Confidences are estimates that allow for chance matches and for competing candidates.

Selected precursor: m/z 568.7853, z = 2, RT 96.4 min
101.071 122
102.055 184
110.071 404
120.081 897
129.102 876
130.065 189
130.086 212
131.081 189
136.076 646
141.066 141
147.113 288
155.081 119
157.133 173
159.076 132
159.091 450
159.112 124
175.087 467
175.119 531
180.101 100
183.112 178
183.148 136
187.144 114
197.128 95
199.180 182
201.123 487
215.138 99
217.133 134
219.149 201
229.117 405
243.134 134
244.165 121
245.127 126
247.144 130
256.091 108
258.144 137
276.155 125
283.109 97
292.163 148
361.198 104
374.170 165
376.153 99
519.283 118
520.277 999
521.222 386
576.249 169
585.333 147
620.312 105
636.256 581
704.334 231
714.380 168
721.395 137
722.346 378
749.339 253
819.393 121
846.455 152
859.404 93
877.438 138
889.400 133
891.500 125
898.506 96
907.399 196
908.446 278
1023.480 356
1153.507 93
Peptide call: IDSVW(ox)PFEK - highly likely, 90%
PTMs: oxidation on W5 | Elemental formula: C54H77N11O16 | Precursor error: +0.9 ppm | Share of listed intensity explained: 42% | Bond coverage: 6 of 8 | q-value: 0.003 | Taxon: Mus musculus | Neutral mass: 1135.556 Da
Peak identities:
y4 520.277
imm(F) 120.081
y1-H2O 129.102
a2 201.123
imm(W) 159.091
b2 229.117
y5 722.346
y8 1023.480
y1 147.113
y7 908.446
y5-H2O 704.334
y1-NH3 130.086
imm(E) 102.055
int PFE 374.170
y2-H2O 258.144
y2 276.155

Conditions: Biological source: Mus musculus. Membrane preparations extracted with 100 mM Na2CO3 pH 11, pellets solubilized in ComplexioLyte91, short SDS-PAGE, in-gel tryptic digestion; nanoLC C18 reversed-phase, LTQ Orbitrap XL (also Q Exactive HF-X), label-free quantification. Sample details: genotype: wild type; material: lung; extract: integral membrane fraction (carbonate-extracted); time: adult. The proteins underwent trypsin digestion.